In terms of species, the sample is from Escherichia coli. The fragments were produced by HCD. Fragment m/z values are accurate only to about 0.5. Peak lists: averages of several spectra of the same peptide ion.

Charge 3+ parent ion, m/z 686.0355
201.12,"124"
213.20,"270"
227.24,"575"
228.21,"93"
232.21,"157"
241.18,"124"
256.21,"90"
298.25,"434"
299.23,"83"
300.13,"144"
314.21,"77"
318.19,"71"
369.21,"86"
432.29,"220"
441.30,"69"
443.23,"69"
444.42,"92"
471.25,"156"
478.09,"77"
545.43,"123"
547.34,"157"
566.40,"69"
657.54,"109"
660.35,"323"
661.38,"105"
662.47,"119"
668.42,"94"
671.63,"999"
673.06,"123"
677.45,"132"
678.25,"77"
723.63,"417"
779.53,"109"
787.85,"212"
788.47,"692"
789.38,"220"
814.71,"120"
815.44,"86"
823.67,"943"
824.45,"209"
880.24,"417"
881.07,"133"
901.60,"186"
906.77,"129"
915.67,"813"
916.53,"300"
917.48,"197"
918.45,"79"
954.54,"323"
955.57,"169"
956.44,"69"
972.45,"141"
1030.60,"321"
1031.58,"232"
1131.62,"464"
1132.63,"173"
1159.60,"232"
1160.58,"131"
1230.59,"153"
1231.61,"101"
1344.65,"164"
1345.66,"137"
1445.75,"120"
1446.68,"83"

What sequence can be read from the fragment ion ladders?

Precursor neutral mass is 2055.085 Da (m/z 686.0355, charge state 3+).

We read the y series from the C-terminus, starting from water plus a proton (19.018):
y2 232.21: +213.19 = a gap (could be G + R, or N + V, in either order)
y4 432.29: +200.08 = a gap (could be A + E, or C + P, or L/I + S, or T + V, in either order)
y5 547.34: +115.05 = D
y6 660.35: +113.01 = L/I
y7 788.47: +128.12 = K/Q
y8 917.48: +129.01 = E
y9 1030.60: +113.12 = L/I
y10 1159.60: +129.00 = E
y11 1230.59: +70.99 = A
y12 1344.65: +114.06 = N
y13 1445.75: +101.10 = T
Gap between the last y ion and the whole peptide (MH+): 610.34 = a gap (residues unknown)

Reading the b ions from the N-terminus, with a proton (1.007) as the start:
b2 227.24: +226.23 = a gap (could be E + P, or L/I + L/I, in either order)
b3 298.25: +71.01 = A

From b 298.25, y 1445.75 and the neutral mass: 313.10 = a gap (residues unknown)

These steps get as far as <226.23>A<313.10>TNAELE(K/Q)LD<200.08><213.19>, leaving the gaps open. Read L as L or I.

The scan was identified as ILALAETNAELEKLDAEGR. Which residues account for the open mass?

Gap 226.23 -> IL (226.168)
Gap 313.10 -> LAE (313.164)
Gap 200.08 -> AE (200.080)
Gap 213.19 -> GR (213.123)
Calculated mass 2055.085 Da; observed 2055.085 Da.

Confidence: 0.99
Labelled peaks: 232.21 [y2], 432.29 [y4], 547.34 [y5], 660.35 [y6], 788.47 [y7], 917.48 [y8], 1030.60 [y9], 1159.60 [y10], 1230.59 [y11], 1344.65 [y12], 673.06 [y12(2+)], 1445.75 [y13], 723.63 [y13(2+)], 787.85 [y14(2+)], 823.67 [y15(2+)], 880.24 [y16(2+)], 915.67 [y17(2+)], 972.45 [y18(2+)], 227.24 [b2], 298.25 [b3], 661.38 [y6 13C], 789.38 [y7 13C], 918.45 [y8 13C], 1031.58 [y9 13C], 1160.58 [y10 13C], 1231.61 [y11 13C], 1345.66 [y12 13C], 1446.68 [y13 13C]